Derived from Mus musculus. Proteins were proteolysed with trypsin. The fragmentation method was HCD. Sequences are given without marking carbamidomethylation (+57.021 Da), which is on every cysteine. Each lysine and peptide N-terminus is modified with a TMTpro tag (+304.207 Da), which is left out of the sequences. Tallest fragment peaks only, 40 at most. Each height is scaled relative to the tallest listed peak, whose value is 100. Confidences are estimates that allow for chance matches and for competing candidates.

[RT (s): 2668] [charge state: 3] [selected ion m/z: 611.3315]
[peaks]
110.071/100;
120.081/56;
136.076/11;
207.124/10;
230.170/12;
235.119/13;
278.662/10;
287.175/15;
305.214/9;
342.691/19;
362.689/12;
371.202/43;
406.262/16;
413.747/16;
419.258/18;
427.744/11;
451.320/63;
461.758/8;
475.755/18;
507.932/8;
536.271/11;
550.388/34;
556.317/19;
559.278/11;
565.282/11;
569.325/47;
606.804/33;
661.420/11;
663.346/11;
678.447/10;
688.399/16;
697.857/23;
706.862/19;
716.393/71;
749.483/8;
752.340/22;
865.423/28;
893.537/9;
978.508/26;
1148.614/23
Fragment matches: 110.071 -> H immonium; 120.081 -> F immonium; 371.202 -> b4++; 865.423 -> y7; 978.508 -> y8; 1148.614 -> y10; 752.340 -> y6; 556.317 -> b2; 342.691 -> b3++; 419.258 -> b1; 362.689 -> b4-NH3++; 427.744 -> b5++; 278.662 -> b2++; 305.214 -> tag ion
Putative peptide: NHQGLLLMDT(-h2o)TFR, probability 0.35 or NHQGLLLMDTT(-h2o)FR, probability 0.35 or NHQGLLLMD(-h2o)TTFR, probability 0.20
Localization is not certain.